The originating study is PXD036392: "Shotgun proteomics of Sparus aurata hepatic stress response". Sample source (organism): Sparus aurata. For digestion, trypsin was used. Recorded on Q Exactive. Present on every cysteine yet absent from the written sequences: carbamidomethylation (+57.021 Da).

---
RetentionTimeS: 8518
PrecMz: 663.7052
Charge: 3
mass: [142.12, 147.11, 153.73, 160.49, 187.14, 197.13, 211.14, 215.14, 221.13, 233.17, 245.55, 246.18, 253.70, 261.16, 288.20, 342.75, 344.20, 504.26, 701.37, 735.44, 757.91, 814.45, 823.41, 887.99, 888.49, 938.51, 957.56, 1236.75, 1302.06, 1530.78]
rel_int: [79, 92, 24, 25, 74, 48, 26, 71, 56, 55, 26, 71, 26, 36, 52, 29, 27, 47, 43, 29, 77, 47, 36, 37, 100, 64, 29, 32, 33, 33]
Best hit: ITFLLQAIRDATAAEEVK, probability 90%
Modifications: none
Molecular formula: C89H149N23O28
Calculated mass: 1988.0942 Da
Precursor mass error: -0.2 ppm
Cleavages seen: 8 of 17
Protein match: Karyopherin (importin) beta 3 (IPO5, A0A671UIE3)
Precursor neutral mass: 1988.094 Da
Order not fixed by the main ion series: Q6-A14
Labelled peaks:
m/z 147.11: y1
m/z 246.18: y2
m/z 504.26: y4
m/z 701.37: y13(2+)
m/z 757.91: y14(2+)
m/z 814.45: y15(2+)
m/z 887.99: y16(2+)
m/z 938.51: y17(2+)
m/z 215.14: b2
m/z 197.13: b2-H2O
m/z 344.20: b3-H2O
m/z 187.14: a2
m/z 233.17: int FL-CO
m/z 261.16: int FL